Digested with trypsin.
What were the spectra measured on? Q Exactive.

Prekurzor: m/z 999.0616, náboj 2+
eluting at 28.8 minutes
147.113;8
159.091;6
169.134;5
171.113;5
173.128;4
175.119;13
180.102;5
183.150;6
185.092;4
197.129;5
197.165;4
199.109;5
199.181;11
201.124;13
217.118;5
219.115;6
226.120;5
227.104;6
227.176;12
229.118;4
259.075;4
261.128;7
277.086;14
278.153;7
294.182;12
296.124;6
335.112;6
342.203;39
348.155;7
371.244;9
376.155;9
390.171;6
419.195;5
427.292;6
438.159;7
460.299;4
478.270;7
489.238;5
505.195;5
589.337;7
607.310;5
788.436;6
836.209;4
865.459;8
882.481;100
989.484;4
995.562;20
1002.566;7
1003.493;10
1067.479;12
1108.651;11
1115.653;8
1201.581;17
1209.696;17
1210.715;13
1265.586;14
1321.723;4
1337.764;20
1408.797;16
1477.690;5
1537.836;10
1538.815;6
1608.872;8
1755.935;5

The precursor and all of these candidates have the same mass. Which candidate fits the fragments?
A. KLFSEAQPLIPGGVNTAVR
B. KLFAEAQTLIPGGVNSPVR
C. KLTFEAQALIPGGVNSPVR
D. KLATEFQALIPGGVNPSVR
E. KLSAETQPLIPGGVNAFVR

Answer: B
Ion matches (b and y): 3 for A, 16 for B, 8 for C, 7 for D and 2 for E.

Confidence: 0.99
Peak identities: 169.134 internal-PV-CO, 175.119 y(1), 185.092 internal-SP, 197.129 internal-PV, 199.181 internal-LI-CO, 219.115 internal-FA, 227.176 internal-LI, 348.155 internal-FAE, 371.244 y(3), 419.195 internal-FAEA, 460.299 b(4), 589.337 b(5), 788.436 b(7), 865.459 y(9)-NH3, 882.481 y(9), 995.562 y(10), 1002.566 b(9), 1108.651 y(11), 1115.653 b(10), 1209.696 y(12), 1337.764 y(13), 1408.797 y(14), 1537.836 y(15), 1608.872 y(16), 1755.935 y(17)